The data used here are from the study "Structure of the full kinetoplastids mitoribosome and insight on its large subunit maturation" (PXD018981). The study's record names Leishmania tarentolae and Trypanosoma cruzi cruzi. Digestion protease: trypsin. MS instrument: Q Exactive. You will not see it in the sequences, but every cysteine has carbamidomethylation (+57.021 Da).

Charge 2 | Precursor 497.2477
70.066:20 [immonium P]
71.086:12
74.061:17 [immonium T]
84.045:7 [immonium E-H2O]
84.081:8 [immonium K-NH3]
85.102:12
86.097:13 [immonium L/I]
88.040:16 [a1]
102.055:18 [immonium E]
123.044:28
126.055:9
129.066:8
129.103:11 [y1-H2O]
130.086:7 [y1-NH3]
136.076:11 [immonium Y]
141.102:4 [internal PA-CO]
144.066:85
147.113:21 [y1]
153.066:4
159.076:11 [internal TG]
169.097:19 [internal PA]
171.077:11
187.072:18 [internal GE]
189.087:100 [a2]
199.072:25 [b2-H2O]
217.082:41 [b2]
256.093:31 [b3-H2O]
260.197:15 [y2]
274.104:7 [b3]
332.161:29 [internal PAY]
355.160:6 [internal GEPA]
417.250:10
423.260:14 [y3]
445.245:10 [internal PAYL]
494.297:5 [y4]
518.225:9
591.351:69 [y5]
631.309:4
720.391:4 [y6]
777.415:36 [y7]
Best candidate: DTGEPAYLK (confidence 99%)
Modifications: none
Chemical formula: C44H68N10O16
Monoisotopic mass: 992.4815 Da
Error: -0.6 ppm
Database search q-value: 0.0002
Protein match: C2H2-type domain-containing protein (LtaPh_2903700, A0A640KKP7)
Residues the ladder does not order: D1-T2